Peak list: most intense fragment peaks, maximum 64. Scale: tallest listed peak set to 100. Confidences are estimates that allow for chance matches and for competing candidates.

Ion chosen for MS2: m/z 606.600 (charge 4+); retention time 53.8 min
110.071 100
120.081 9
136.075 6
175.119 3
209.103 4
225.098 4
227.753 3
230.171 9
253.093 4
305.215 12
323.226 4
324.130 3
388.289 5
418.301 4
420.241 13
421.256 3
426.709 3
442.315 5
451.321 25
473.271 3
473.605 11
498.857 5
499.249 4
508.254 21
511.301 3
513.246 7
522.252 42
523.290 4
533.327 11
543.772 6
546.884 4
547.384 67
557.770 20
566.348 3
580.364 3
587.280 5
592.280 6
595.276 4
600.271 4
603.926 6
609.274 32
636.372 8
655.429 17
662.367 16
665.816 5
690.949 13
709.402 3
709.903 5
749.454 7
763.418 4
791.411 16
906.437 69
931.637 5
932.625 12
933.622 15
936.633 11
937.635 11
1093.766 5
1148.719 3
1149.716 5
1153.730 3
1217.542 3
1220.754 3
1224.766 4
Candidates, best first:
1. (tmtpro)-DLEEDHACIPIK(tmtpro)K(tmtpro), probability 99%
Theoretical neutral mass: 2422.3712 Da; Matched intensity: 70%; Organism: Homo sapiens; Measured neutral mass: 2422.371 Da
Assignments:
110.07,imm H
209.10,internal-HA
225.10,internal-DH-CO
253.09,internal-DH
305.22,intact tag
324.13,internal-DHA
420.24,b1
442.32,y2++
451.32,y1
498.86,y3++
513.25,b6-H2O++
522.25,b6++
533.33,b2
547.38,y4++
557.77,b7++
600.27,b8-H2O++
603.93,y5++
609.27,b8++
655.43,y6++
662.37,b3
665.82,b9++
690.95,y7++
763.42,a4
791.41,b4
906.44,b5
1093.77,y4
1217.54,b8

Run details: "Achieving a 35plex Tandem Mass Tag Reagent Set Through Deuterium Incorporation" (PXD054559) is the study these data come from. Material from Homo sapiens was analysed. Conditions of this sample: material: cells. The peptides result from digestion with trypsin. MS/MS fragmentation: HCD.